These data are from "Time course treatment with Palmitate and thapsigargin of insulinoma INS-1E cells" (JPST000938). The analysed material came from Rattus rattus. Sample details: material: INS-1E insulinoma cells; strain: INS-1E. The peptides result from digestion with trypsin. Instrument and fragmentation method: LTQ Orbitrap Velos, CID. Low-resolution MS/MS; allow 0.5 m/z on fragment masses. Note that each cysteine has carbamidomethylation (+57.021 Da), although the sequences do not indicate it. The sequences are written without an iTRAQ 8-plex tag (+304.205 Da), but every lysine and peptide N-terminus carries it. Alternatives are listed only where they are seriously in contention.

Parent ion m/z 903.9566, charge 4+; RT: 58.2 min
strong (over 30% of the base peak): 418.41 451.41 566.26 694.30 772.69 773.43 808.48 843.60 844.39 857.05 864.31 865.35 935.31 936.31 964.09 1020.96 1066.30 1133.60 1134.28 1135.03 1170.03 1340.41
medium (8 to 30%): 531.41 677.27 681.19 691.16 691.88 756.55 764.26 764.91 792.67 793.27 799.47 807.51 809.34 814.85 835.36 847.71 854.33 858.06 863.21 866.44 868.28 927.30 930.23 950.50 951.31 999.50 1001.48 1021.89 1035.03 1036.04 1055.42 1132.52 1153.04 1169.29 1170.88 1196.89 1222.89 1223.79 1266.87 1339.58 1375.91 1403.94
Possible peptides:
- LLTM[+31.9898]EMNPDYAAITQQM[+15.9949]LNFAGLQDK [weak]
- LLTMEM[+31.9898]NPDYAAITQQM[+15.9949]LNFAGLQDK [very weak]
The fragments leave the site open.
Source protein: Catechol O-methyltransferase (Comt, P22734)
Location: 129-154
Assigned peaks, taking the likeliest candidate: 864.31 -> y5, 566.26 -> y2, 418.41 -> b1, 694.30 -> y3, 964.09 -> y14++, 857.05 -> y12++, 865.35 -> y5 isotope, 451.41 -> y1, 935.31 -> y6, 999.50 -> y15++, 951.31 -> b14++, 1035.03 -> y16++, 1055.42 -> b6, 677.27 -> y3-NH3, 531.41 -> b2, 807.51 -> y4, 1222.89 -> y19++, 1339.58 -> b20++, 1403.94 -> b22++